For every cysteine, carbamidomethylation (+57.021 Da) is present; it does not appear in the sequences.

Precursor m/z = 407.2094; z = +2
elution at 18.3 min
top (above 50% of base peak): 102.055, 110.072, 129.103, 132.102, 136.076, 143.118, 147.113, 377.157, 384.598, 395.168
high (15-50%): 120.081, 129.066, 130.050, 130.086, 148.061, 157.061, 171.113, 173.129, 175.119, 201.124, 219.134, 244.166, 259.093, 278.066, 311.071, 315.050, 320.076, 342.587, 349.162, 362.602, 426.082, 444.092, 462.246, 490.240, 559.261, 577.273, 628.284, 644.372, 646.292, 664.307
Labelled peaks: 132.102: y1 +L; 219.134: y2 +S; 395.168: b3 +EQH; 201.124: y2-H2O; 377.157: b3-H2O; 490.240: b4-H2O; 577.273: b5-H2O; 664.307: b6-H2O; 102.055: a1; 110.072: immonium H
Possible identities:
1. EQHISSL	90%
Chemical formula: C34H56N10O13; Calculated mass: 812.4028 Da; Matched intensity: 35%; Stretches of unproven order: E1-H3, I4-S5

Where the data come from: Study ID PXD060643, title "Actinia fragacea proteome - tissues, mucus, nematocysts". Taxon: Actinia fragacea. Digestion protease: trypsin. Spectra from Q Exactive HF, fragmentation method HCD.